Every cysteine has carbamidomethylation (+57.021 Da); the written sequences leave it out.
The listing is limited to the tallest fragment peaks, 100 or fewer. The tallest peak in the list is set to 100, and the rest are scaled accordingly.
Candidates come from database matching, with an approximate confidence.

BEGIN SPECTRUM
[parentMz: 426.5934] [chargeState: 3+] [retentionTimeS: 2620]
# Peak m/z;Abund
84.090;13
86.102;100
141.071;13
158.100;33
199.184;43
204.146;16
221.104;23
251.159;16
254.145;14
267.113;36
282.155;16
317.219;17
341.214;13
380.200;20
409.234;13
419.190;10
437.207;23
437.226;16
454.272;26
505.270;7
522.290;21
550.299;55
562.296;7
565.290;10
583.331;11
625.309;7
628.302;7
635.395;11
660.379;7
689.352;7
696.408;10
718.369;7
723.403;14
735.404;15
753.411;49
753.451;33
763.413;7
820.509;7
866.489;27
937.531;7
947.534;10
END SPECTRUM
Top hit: LINALGIEHIGK
How sure: 0.99
Calculated mass: 1276.7503 Da | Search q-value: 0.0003 | Protein match: DNA ligase (ligA, O25336) | Taxon: Helicobacter pylori | Order taken from the database: L1-N3, I10-K12
Identified fragments: 199.18 (a2+); 317.22 (y3+); 341.21 (b3+); 437.21 (GIEH internal); 454.27 (y4+); 565.29 (y5-H2O+); 583.33 (y5+); 696.41 (y6+); 735.40 (y7-H2O+); 753.41 (y7+); 866.49 (y8+); 937.53 (y9+)

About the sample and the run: Recorded for this sample: organism: Helicobacter pylori. Protein cleavage by trypsin.